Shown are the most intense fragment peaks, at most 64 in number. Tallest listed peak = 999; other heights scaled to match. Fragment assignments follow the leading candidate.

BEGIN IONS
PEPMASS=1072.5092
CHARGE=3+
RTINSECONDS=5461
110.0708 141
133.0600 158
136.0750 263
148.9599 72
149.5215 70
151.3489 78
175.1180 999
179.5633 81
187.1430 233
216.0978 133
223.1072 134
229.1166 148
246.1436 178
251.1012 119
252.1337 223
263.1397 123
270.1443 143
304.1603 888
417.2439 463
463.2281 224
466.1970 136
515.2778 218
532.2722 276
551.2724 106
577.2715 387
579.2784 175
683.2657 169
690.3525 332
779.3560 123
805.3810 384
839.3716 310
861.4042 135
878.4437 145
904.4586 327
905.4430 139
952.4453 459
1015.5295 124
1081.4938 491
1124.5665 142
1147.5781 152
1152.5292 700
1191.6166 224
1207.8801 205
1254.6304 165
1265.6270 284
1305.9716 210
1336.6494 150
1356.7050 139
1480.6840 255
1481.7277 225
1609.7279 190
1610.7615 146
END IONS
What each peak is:
175.12: y1 +R
304.16: y2 +E
417.24: y3 +L
532.27: y4 +D
683.27: y5 +C(triox)
839.37: y6 +R
952.45: y7 +I
1081.49: y8 +E
1152.53: y9 +A
1265.63: y10 +L
1480.68: y12 +SQ
1609.73: y13 +E
805.38: y13(2+)
251.10: b2 +YS
466.20: b4 +SQ
579.28: b5 +L
1336.65: b12
861.40: b8-64
223.11: a2
216.10: internal SQ
229.12: internal VE
136.08: Imm-Y
What it could be:
#1 YSSQLAQM(ox)QGLIGNVESQLAEIRC(triox)DLER (prob. 90%)
Formula: C132H219N39O50S2
Observed mass: 3214.506 Da

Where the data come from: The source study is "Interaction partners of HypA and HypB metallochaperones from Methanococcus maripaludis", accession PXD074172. Sample from Methanococcus maripaludis. The sample: material: Strep-Tactin affinity-purified protein complexes. enzyme=trypsin. MS/MS acquired on Orbitrap Fusion Lumos.